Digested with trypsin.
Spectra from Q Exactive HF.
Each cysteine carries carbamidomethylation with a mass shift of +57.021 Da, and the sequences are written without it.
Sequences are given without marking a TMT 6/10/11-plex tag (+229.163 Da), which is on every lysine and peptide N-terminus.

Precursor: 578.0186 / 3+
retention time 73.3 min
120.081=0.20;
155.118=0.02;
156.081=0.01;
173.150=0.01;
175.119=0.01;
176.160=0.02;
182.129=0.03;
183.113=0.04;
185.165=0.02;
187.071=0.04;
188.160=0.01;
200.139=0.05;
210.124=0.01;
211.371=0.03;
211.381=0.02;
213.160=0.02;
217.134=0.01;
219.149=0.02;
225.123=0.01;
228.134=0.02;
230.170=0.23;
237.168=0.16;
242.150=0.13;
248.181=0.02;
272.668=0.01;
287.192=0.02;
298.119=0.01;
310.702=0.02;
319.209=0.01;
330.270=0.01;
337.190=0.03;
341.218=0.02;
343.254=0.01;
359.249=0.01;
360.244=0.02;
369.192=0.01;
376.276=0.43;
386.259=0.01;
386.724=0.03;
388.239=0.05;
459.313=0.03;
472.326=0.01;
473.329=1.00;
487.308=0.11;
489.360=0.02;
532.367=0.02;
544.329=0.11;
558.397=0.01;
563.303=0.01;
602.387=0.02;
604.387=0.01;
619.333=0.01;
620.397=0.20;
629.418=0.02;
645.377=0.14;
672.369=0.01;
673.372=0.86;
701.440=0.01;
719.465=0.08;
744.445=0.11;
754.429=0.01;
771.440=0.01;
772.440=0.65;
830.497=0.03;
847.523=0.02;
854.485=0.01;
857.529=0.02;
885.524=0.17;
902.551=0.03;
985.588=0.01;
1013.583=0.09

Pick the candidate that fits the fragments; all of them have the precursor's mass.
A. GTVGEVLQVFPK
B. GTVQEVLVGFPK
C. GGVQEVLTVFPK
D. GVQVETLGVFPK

Choose A, GTVGEVLQVFPK. Matches (b and y ions) = 15 for A, 8 for B, 9 for C and 9 for D.

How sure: secure
Explained peaks:
120.081 → immonium F
185.165 → int. VL-28
187.071 → int. GE
200.139 → int. QV-28
213.160 → int. VL
228.134 → int. QV
230.170 → intact tag
237.168 → y2^2
242.150 → int. LQ
287.192 → b1
310.702 → y3^2
341.218 → int. VLQ
359.249 → y1-17
360.244 → a2
376.276 → y1
388.239 → b2
459.313 → a3
473.329 → y2
487.308 → b3
544.329 → b4
602.387 → y3-18
620.397 → y3
645.377 → a5
673.372 → b5
719.465 → y4
744.445 → a6
754.429 → b6-18
772.440 → b6
830.497 → y5-17
847.523 → y5
857.529 → a7
885.524 → b7
985.588 → a8
1013.583 → b8